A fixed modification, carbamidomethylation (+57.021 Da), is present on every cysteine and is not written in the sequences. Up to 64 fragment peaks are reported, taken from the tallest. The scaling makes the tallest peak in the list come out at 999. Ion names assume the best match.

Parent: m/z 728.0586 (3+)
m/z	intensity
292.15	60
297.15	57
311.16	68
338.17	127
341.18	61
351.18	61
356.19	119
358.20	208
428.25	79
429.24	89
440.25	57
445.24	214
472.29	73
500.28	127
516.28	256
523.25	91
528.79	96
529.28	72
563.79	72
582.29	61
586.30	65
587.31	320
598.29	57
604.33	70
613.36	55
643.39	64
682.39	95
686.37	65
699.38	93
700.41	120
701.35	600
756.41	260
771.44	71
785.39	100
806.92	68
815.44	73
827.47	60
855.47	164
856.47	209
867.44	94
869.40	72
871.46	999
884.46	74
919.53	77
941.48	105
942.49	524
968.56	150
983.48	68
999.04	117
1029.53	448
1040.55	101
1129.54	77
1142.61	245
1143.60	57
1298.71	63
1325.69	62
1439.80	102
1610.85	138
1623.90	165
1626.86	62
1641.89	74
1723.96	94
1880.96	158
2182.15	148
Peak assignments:
mz,ion
358.20,y3
445.24,y4
516.28,y5
587.31,y6
701.35,y7
351.18,y7++
871.46,y9
942.49,y10
1029.53,y11
1142.61,y12
1298.71,y14
699.38,y15++
1641.89,y17
999.04,y20++
785.39,b7
884.46,b8
941.48,b9
1040.55,b10
341.18,y3-NH3
1623.90,y17-H2O
867.44,b8-NH3
2182.15,p
Possible identities:
1. GQPSK[Carbamyl]PFVGVLSAGINAASPNK | 0.90
PTMs: carbamylation on K5 | Molecular formula: C96H156N28O30 | Precursor error: -0.1 ppm | Share of listed intensity explained: 57% | Backbone bonds with an ion: 14 of 21 | From protein: Maltose/maltodextrin-binding periplasmic protein (malE, P0AEX9) | Protein positions: 278-299 | Taxon: Escherichia coli | Neutral mass: 2181.154 Da | Stretches of unproven order: G1-Q2, P3-K5, P6-F7, G14-I15, P20-K22

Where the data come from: Species sampled: Mus musculus. The peptides result from digestion with trypsin. MS used: timsTOF Pro. Peaks come from MaxQuant's processed lists, in which most multiply charged fragments are given as 1+.